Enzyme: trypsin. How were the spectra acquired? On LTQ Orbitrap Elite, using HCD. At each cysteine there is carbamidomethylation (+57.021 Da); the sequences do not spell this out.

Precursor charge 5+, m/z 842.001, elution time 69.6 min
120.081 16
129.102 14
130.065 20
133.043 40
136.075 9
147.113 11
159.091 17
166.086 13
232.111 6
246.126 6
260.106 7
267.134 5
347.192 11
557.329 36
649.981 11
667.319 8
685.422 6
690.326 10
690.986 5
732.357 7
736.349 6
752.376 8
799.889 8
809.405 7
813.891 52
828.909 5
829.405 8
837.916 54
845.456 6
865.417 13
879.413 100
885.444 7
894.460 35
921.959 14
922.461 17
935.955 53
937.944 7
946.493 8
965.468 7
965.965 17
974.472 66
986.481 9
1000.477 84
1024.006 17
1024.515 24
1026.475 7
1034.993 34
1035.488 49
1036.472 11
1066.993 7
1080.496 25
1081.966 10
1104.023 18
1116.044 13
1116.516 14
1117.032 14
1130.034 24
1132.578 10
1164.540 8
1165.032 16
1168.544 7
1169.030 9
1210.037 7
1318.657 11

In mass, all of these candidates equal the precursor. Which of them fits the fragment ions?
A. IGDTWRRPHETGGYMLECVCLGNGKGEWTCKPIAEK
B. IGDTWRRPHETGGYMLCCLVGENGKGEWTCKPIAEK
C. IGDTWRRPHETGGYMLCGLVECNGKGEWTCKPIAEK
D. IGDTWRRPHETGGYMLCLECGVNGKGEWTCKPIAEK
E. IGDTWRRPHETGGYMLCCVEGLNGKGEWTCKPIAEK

Which one? A, IGDTWRRPHETGGYMLECVCLGNGKGEWTCKPIAEK.

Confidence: confident
Identified fragments: 147.113 -> y1 | 347.192 -> y3 | 557.329 -> y5 | 685.422 -> y6 | 845.456 -> y7 | 946.493 -> y8 | 1132.578 -> y9 | 1318.657 -> y11 | 752.376 -> y13++ | 809.405 -> y14++ | 837.916 -> y15++ | 894.460 -> y16++ | 974.472 -> y17++ | 649.981 -> y17+++ | 1024.006 -> y18++ | 1104.023 -> y19++ | 736.349 -> y19+++ | 1168.544 -> y20++ | 732.357 -> b13++ | 813.891 -> b14++ | 879.413 -> b15++ | 935.955 -> b16++ | 1000.477 -> b17++ | 667.319 -> b17+++ | 1080.496 -> b18++ | 1130.034 -> b19++ | 1210.037 -> b20++ | 129.102 -> y1-H2O | 828.909 -> y15-H2O++ | 829.405 -> y15-NH3++ | 885.444 -> y16-H2O++ | 965.468 -> y17-H2O++ | 965.965 -> y17-NH3++ | 232.111 -> internal CV-CO | 260.106 -> internal CV | 133.043 -> C(cam) immonium | 136.075 -> Y immonium | 159.091 -> W immonium | 1024.515 -> y18++ 13C